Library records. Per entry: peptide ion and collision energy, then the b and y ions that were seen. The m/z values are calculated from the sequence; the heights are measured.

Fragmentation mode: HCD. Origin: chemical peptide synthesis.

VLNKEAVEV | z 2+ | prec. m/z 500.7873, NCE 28
118.086;60 <y1>
213.160;49 <b2>
247.129;25 <y2>
327.203;7 <b3>
328.192;7 <b6++>
346.197;3 <y3>
377.727;3 <b7++>
442.248;10 <b8++>
451.253;6 <y8++>
455.298;6 <b4>
546.277;3 <y5>
584.340;11 <b5>
655.377;68 <b6>
674.372;12 <y6>
754.446;86 <b7>
788.415;100 <y7>
883.488;54 <b8>
901.499;29 <y8>

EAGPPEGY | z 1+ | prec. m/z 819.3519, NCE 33
182.081;3 <y1>
201.087;2 <b2>
258.108;3 <b3>
355.161;2 <b4>
368.145;2 <y3>
452.214;4 <b5>
465.198;29 <y4>
562.251;100 <y5>
581.257;5 <b6>
619.272;23 <y6>
638.278;4 <b7>

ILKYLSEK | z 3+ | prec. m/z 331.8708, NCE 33
147.113;81 <y1>
227.175;3 <b2>
276.155;23 <y2>
363.187;100 <y3>
384.219;12 <y6++>
476.271;42 <y4>
518.334;4 <b4>
639.335;90 <y5>
767.430;24 <y6>

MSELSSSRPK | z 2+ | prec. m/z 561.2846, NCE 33
147.113;2 <y1>
219.080;16 <b2>
244.166;6 <y2>
331.185;4 <y6++>
348.122;26 <b3>
387.727;6 <y7++>
400.267;2 <y3>
452.248;8 <y8++>
461.206;3 <b4>
487.299;10 <y4>
495.764;17 <y9++>
574.331;29 <y5>
661.363;100 <y6>
774.447;54 <y7>
878.404;5 <b8>
903.489;30 <y8>
990.521;36 <y9>

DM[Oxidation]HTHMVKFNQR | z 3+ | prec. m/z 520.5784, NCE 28
175.119;13 <y1>
263.070;13 <b2>
319.621;13 <b5++>
346.696;20 <y5++>
385.141;20 <b6++>
396.230;20 <y6++>
417.220;20 <y3>
434.676;7 <b7++>
461.750;20 <y7++>
498.723;7 <b8++>
501.176;7 <b4>
530.279;33 <y8++>
564.289;80 <y4>
580.803;60 <y9++>
638.235;13 <b5>
649.333;100 <y10++>
692.384;60 <y5>
769.276;13 <b6>
791.452;20 <y6>
868.344;20 <b7>
922.493;7 <y7>

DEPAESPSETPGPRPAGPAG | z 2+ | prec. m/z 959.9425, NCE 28
244.129;3 <y3>
245.077;7 <b2>
301.151;4 <y4>
342.130;9 <b3>
413.167;7 <b4>
469.241;3 <y6>
542.209;9 <b5>
629.241;11 <b6>
645.826;11 <y14++>
689.341;9 <y15++>
722.394;5 <y8>
779.416;3 <y9>
837.908;100 <y18++>
876.469;51 <y10>
977.516;16 <y11>
1043.416;4 <b10>
1106.559;4 <y12>
1193.591;3 <y13>
1290.644;42 <y14>
1377.676;15 <y15>
1506.718;4 <y16>

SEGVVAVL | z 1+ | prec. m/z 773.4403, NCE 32
217.082;30 <b2>
231.170;26 <y2>
274.103;85 <b3>
302.207;2 <y3>
373.172;100 <b4>
401.276;7 <y4>
472.240;34 <b5>
543.277;68 <b6>
642.346;12 <b7>

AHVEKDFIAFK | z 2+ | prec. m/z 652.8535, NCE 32
147.113;19 <y1>
209.103;100 <b2>
294.181;23 <y2>
308.172;32 <b3>
365.218;15 <y3>
414.206;1 <b7++>
437.214;9 <b4>
470.748;2 <b8++>
478.302;5 <y4>
506.267;2 <b9++>
548.805;3 <y9++>
565.309;2 <b5>
579.801;2 <b10++>
617.335;22 <y10++>
625.371;7 <y5>
680.336;4 <b6>
740.398;7 <y6>
827.405;5 <b7>
868.493;8 <y7>
940.489;6 <b8>
997.535;20 <y8>
1011.526;8 <b9>
1096.604;30 <y9>
1158.594;3 <b10>

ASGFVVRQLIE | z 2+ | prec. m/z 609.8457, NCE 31
148.060;43 <y1>
159.076;26 <b2>
216.098;8 <b3>
261.145;42 <y2>
363.166;20 <b4>
374.229;3 <y3>
423.235;35 <b8++>
462.235;18 <b5>
479.777;17 <b9++>
502.287;5 <y4>
658.388;33 <y5>
717.404;17 <b7>
757.457;88 <y6>
845.463;43 <b8>
856.525;84 <y7>
958.547;100 <b9>
1003.594;12 <y8>
1060.615;37 <y9>
1071.631;24 <b10>
1147.647;5 <y10>

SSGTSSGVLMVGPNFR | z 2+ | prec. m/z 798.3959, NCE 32
175.071;7 <b2>
175.119;10 <y1>
232.093;4 <b3>
322.187;4 <y2>
333.140;9 <b4>
420.173;2 <b5>
507.205;1 <b6>
533.283;20 <y4>
564.226;3 <b7>
590.305;100 <y5>
663.294;6 <b8>
689.373;52 <y6>
776.378;3 <b9>
820.413;67 <y7>
907.419;2 <b10>
933.497;98 <y8>
1006.487;1 <b11>
1032.566;18 <y9>
1089.587;49 <y10>
1176.619;40 <y11>
1263.651;31 <y12>
1364.699;2 <y13>
1421.721;3 <y14>

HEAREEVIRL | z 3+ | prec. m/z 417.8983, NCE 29
132.102;2 <y1>
247.627;4 <b4++>
267.109;12 <b2>
288.203;4 <y2>
312.148;2 <b5++>
376.670;8 <b6++>
401.287;9 <y3>
426.204;8 <b7++>
457.775;2 <y7++>
482.746;3 <b8++>
493.293;50 <y8++>
500.355;8 <y4>
557.814;100 <y9++>
629.398;4 <y5>
758.441;3 <y6>
851.401;1 <b7>

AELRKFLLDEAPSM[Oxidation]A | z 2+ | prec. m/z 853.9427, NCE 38
201.087;15 <b2>
237.090;59 <y2>
324.122;43 <y3>
421.175;100 <y4>
429.763;2 <b7++>
470.272;14 <b4>
486.305;3 <b8++>
492.212;14 <y5>
543.819;10 <b9++>
598.367;8 <b5>
608.340;3 <b10++>
643.859;5 <b11++>
692.385;2 <b12++>
745.436;7 <b6>
858.520;12 <b7>
971.604;14 <b8>
1086.631;83 <b9>
1215.673;50 <b10>
1286.710;35 <b11>

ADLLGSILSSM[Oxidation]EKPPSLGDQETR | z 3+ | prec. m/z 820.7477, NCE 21
187.071;2 <b2>
276.167;2 <y2>
300.155;44 <b3>
413.239;20 <b4>
470.261;8 <b5>
533.268;3 <y4>
550.273;36 <y10++>
557.293;7 <b6>
614.320;5 <y11++>
670.377;12 <b7>
678.841;4 <y12++>
681.353;3 <b13++>
705.316;6 <y6>
729.879;2 <b14++>
752.359;7 <y13++>
778.405;1 <b15++>
783.461;9 <b8>
795.875;19 <y14++>
818.400;2 <y7>
839.391;50 <y15++>
870.493;4 <b9>
878.464;2 <b17++>
895.933;61 <y16++>
952.475;20 <y17++>
964.488;1 <b19++>
995.991;21 <y18++>
1002.485;5 <y9>
1024.502;100 <y19++>
1081.044;19 <y20++>
1099.538;9 <y10>
1137.586;2 <y21++>
1233.603;2 <b12>
1361.698;6 <b13>